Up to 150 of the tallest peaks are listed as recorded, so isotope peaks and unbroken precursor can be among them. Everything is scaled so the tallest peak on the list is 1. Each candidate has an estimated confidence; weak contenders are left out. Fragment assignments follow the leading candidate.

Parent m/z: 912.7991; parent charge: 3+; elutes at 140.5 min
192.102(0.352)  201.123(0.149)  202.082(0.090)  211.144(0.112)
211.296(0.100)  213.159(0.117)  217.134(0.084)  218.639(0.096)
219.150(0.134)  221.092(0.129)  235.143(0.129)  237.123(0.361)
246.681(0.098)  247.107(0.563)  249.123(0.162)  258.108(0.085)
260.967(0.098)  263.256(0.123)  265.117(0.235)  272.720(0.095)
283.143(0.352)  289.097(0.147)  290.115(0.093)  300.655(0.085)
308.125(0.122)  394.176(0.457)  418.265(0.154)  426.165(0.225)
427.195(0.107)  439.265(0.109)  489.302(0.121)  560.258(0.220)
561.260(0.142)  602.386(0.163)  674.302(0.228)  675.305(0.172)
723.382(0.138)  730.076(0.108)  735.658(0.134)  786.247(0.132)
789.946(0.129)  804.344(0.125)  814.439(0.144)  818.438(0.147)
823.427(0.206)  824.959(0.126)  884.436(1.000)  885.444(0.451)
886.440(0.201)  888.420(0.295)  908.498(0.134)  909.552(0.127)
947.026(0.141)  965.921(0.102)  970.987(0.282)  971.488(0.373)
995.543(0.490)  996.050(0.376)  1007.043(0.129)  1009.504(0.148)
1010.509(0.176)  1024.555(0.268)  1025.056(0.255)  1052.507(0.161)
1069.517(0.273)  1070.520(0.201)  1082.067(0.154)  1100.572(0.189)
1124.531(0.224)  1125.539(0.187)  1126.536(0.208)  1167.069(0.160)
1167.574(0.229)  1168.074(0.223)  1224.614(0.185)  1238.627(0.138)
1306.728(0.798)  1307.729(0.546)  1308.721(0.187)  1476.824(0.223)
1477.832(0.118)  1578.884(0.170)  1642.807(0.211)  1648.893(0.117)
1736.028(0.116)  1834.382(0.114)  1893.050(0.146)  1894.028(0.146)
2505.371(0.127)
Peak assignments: 418.27 -> y4+, 489.30 -> y5+, 602.39 -> y6+, 909.55 -> y9+, 1306.73 -> y12+, 1476.82 -> y14+, 1648.89 -> y16+, 824.96 -> y16++, 1893.05 -> y18+, 947.03 -> y18++, 995.54 -> y19++, 265.12 -> b2+, 1124.53 -> b20++, 201.12 -> y4-NH3++, 247.11 -> b2-H2O+, 394.18 -> b3-H2O+, 237.12 -> a2+, 426.17 -> int(FYD), 996.05 -> y19++ M+1, 1307.73 -> y12+ M+1, 1477.83 -> y14+ M+1
Match: YTFYDGPPFATGLPHYGHILAGTIK
Match confidence: good
PTMs: none | Chemical formula: C132H186N30O34 | Error: +0.3 ppm | Intensity explained: 32% | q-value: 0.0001 | Species: Sparus aurata | Observed mass: 2735.375 Da | Residues the ladder does not order: Y1-T2, F3-G6, P8-F9, A10-T11, G12-L13, P14-Y16, G17-I19, G22-K25

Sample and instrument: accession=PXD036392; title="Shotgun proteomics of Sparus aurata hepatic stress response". Source organism: Sparus aurata. Cleavage enzyme: trypsin. Spectra were acquired on Q Exactive.